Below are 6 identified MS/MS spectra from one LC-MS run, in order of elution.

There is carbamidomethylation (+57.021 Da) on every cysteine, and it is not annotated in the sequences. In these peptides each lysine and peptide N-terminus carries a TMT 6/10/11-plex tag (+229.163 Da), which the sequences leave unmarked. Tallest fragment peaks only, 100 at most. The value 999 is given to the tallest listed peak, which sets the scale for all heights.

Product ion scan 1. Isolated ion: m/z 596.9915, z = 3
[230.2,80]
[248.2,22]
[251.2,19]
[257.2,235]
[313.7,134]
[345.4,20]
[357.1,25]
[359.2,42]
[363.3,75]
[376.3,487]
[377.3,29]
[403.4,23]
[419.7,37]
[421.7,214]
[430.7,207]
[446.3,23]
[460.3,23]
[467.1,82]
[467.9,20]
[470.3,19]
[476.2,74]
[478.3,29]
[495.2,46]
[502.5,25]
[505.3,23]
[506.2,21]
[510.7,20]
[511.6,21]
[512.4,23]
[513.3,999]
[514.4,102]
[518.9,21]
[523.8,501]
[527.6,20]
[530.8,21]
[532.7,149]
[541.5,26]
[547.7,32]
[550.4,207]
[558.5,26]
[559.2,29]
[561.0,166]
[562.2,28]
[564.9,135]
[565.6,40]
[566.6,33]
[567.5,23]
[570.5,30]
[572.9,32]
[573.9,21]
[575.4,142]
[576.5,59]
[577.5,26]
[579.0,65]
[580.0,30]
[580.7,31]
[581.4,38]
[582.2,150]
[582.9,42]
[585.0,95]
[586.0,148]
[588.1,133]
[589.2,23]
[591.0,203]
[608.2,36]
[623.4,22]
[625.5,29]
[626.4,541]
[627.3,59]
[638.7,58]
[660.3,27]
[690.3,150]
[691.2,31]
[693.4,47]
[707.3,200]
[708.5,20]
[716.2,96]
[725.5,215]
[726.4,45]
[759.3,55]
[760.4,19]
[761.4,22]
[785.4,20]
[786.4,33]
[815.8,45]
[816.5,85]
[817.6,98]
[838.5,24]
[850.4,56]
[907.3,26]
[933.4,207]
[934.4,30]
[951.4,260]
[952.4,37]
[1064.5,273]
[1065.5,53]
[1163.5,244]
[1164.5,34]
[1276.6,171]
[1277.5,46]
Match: ESEDCTLVLHK
Reliability: 99%
Mods: only the fixed ones
Share of listed intensity explained: 64%
Neutral mass: 1787.953 Da
Assignments:
  376.3 y1
  513.3 y2
  257.2 y2++
  626.4 y3
  313.7 y3++
  725.5 y4
  838.5 y5
  550.4 y7++
  716.2 y10++
  359.2 b1
  446.3 b2
  690.3 b4
  850.4 b5
  951.4 b6
  476.2 b6++
  1064.5 b7
  532.7 b7++
  1163.5 b8
  582.2 b8++
  1276.6 b9
  933.4 b6-H2O
  467.1 b6-H2O++
  523.8 b7-H2O++
  591.0 precursor-H2O+++
  377.3 y1 13C
  514.4 y2 13C
  627.3 y3 13C
  691.2 b4 13C
  726.4 y4 13C
  934.4 b6-H2O 13C
  952.4 b6 13C
  1065.5 b7 13C
  1164.5 b8 13C
  1277.5 b9 13C

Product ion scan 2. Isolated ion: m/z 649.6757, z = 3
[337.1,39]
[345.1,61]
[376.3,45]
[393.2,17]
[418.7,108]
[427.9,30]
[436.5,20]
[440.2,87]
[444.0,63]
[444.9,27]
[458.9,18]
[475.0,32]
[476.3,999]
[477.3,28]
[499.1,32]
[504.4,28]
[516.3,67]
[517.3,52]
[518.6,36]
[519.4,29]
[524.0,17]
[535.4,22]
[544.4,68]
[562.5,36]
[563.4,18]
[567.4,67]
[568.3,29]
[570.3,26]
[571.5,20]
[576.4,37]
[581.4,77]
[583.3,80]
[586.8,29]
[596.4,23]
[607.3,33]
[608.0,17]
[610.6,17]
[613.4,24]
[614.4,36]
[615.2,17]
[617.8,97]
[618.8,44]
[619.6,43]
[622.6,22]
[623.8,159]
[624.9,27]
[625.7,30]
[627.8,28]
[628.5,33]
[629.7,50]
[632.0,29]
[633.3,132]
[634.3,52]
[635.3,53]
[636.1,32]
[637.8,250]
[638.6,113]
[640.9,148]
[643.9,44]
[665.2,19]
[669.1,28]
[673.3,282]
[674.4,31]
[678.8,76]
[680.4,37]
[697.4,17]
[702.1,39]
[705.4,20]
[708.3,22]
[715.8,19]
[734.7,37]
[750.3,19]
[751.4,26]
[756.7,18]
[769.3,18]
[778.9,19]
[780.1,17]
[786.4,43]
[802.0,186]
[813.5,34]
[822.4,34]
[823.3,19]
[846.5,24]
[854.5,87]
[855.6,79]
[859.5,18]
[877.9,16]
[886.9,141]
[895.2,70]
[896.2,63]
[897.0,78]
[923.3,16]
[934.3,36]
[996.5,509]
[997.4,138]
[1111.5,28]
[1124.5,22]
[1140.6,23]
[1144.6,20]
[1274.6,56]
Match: DTAYRDPLIPGAGSER
Reliability: 99%
Mods: only the fixed ones
Share of listed intensity explained: 46%
Neutral mass: 1946.005 Da
Assignments:
  576.4 y6
  673.3 y7
  786.4 y8
  996.5 y10
  1111.5 y11
  802.0 y15++
  345.1 b1
  680.4 b4
  418.7 b5++
  476.3 b6++
  1274.6 b9
  637.8 b9++
  886.9 b15++
  674.4 y7 13C
  997.4 y10 13C

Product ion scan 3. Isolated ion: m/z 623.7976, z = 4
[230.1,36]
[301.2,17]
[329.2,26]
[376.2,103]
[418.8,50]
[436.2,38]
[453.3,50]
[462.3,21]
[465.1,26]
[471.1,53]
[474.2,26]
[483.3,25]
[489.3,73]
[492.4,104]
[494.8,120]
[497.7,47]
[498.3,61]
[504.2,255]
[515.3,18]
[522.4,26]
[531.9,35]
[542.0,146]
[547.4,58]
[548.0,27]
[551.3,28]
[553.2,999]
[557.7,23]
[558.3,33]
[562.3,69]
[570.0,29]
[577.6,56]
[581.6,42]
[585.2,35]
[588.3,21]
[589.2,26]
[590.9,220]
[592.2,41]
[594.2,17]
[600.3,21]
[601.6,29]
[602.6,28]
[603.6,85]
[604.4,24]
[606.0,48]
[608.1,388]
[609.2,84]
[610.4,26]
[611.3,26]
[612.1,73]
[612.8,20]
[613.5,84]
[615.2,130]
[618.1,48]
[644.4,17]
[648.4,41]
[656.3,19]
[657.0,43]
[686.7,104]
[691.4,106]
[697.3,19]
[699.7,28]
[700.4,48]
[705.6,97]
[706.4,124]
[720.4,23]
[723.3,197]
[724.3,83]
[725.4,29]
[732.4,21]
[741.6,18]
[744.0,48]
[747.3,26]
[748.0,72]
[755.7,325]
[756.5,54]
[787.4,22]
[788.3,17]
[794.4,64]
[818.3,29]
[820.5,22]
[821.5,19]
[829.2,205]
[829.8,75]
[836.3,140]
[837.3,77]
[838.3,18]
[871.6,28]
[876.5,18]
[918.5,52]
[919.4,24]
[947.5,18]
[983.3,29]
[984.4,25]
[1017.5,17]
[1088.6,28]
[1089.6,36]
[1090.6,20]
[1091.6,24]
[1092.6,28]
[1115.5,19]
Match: GFPYGHLHASNVM(+15.99)LDGDTCR
Reliability: 99%
Mods: oxidation on M13
Share of listed intensity explained: 51%
Neutral mass: 2491.161 Da
Assignments:
  436.2 y3
  551.3 y4
  608.1 y5
  723.3 y6
  836.3 y7
  983.3 y8
  542.0 y9++
  376.2 b5++
  705.6 b11++
  755.7 b12++
  504.2 b12+++
  829.2 b13++
  553.2 b13+++
  590.9 b14+++
  818.3 y7-H2O
  609.2 y5 13C
  724.3 y6 13C
  837.3 y7 13C

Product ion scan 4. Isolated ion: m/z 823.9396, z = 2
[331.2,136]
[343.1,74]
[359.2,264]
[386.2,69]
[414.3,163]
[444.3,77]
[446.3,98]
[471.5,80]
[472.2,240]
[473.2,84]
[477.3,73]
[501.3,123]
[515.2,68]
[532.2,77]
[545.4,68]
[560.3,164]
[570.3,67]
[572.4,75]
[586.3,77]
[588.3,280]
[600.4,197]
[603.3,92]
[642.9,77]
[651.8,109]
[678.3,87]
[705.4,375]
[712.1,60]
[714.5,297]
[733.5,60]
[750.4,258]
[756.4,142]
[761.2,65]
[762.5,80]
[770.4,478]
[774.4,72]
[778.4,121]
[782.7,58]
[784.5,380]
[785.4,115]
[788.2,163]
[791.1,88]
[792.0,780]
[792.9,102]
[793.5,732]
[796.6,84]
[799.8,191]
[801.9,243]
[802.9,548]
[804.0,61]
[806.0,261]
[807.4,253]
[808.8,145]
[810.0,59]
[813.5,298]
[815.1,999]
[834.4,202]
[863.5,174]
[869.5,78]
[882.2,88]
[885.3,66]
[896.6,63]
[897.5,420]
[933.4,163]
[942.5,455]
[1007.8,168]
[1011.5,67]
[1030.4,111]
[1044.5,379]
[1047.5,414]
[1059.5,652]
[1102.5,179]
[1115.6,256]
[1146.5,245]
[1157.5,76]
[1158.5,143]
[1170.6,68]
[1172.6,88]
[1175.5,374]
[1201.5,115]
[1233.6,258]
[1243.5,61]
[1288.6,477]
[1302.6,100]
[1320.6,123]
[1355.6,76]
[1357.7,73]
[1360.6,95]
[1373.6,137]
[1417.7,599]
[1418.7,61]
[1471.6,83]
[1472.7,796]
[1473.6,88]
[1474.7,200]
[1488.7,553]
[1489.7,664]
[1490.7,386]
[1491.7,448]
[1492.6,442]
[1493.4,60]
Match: ELQNVECVTAVR
Reliability: 99%
Mods: only the fixed ones
Share of listed intensity explained: 34%
Neutral mass: 1645.865 Da
Assignments:
  446.3 y4
  545.4 y5
  705.4 y6
  834.4 y7
  933.4 y8
  1047.5 y9
  1175.5 y10
  588.3 y10++
  1288.6 y11
  359.2 b1
  472.2 b2
  600.4 b3
  714.5 b4
  813.5 b5
  942.5 b6
  1102.5 b7
  1201.5 b8
  1302.6 b9
  1373.6 b10
  1472.7 b11
  515.2 y9-H2O++
  1157.5 y10-H2O
  1158.5 y10-NH3
  1355.6 b10-H2O
  331.2 a1
  444.3 a2
  572.4 a3
  815.1 precursor-H2O++
  473.2 b2 13C
  1473.6 b11 13C

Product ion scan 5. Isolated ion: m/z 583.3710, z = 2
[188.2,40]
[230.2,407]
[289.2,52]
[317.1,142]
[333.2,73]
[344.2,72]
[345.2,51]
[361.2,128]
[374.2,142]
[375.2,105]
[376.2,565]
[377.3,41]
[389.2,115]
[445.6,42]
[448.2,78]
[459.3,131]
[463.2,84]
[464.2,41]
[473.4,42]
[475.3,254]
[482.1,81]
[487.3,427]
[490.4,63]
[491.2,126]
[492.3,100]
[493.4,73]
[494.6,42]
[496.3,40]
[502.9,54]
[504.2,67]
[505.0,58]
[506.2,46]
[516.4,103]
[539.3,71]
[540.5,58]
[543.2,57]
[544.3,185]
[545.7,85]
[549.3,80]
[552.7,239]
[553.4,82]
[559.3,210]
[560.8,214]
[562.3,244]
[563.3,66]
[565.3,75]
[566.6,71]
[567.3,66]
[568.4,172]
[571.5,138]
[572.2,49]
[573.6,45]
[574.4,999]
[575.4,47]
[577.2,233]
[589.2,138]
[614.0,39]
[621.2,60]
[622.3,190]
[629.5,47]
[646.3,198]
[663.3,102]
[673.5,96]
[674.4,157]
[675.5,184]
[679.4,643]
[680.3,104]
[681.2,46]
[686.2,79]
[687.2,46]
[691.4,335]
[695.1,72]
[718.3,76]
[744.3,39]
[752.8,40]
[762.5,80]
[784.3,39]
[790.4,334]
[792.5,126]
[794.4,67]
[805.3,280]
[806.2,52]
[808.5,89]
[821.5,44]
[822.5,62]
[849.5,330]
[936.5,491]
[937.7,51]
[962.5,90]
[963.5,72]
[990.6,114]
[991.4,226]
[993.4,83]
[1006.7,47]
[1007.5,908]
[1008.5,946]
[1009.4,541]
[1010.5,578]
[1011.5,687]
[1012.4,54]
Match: SGLGFVK
Reliability: 99%
Mods: only the fixed ones
Share of listed intensity explained: 31%
Neutral mass: 1164.727 Da
Assignments:
  376.2 y1
  475.3 y2
  622.3 y3
  679.4 y4
  792.5 y5
  849.5 y6
  317.1 b1
  374.2 b2
  487.3 b3
  544.3 b4
  691.4 b5
  790.4 b6
  289.2 a1
  459.3 a3
  762.5 a6
  574.4 precursor-H2O++
  377.3 y1 13C
  680.3 y4 13C

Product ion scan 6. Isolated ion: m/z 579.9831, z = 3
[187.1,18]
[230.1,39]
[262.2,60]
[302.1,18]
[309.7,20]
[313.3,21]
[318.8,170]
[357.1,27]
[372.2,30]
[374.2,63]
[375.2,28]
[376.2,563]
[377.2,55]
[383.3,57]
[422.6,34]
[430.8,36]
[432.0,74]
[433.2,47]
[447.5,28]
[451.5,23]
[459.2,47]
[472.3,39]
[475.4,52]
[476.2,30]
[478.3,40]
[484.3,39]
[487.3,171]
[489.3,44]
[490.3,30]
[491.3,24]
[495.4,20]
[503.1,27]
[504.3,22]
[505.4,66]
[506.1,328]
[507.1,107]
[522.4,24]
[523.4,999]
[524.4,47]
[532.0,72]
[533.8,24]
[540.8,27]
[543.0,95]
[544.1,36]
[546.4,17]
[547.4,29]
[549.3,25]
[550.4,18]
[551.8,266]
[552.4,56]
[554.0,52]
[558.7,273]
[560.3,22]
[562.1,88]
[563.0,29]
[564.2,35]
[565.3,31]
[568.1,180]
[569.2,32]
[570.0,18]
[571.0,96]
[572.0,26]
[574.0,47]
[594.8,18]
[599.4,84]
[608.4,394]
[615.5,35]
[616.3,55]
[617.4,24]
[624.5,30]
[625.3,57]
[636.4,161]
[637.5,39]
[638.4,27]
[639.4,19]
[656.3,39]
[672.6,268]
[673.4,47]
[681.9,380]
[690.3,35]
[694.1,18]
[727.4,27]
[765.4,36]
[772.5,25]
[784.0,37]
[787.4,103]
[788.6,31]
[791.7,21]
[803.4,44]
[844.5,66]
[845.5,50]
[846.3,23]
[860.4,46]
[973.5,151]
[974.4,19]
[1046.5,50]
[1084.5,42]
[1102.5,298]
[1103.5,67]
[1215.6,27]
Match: LESLDGEELM(+15.99)K
Reliability: 99%
Mods: oxidation on M10
Share of listed intensity explained: 58%
Neutral mass: 1736.927 Da
Assignments:
  376.2 y1
  523.4 y2
  636.4 y3
  318.8 y3++
  765.4 y4
  533.8 y7++
  472.3 b2
  787.4 b5
  844.5 b6
  973.5 b7
  487.3 b7++
  1102.5 b8
  551.8 b8++
  1215.6 b9
  608.4 b9++
  681.9 b10++
  505.4 y2-H2O
  1084.5 b8-H2O
  543.0 b8-H2O++
  599.4 b9-H2O++
  672.6 b4 or b10-H2O++
  377.2 y1 13C
  524.4 y2 13C
  637.5 y3 13C
  788.6 b5 13C
  974.4 b7 13C
  1103.5 b8 13C

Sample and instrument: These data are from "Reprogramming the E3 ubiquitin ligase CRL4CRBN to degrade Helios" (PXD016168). Material from Homo sapiens was analysed. Sample details: run type: fraction series; strain: Jurkat; material: cells; health: T-cell acute lymphoblastic leukemia cell line; time: 4 hours; tmt channels: vehicle (DMSO) x3, ALV1 1 µM, ALV2 1 µM; fraction: 5. Enzyme: trypsin. MS instrument: Orbitrap Fusion Lumos | fragmentation: CID. The fragment scans are low resolution (about ±0.5 m/z).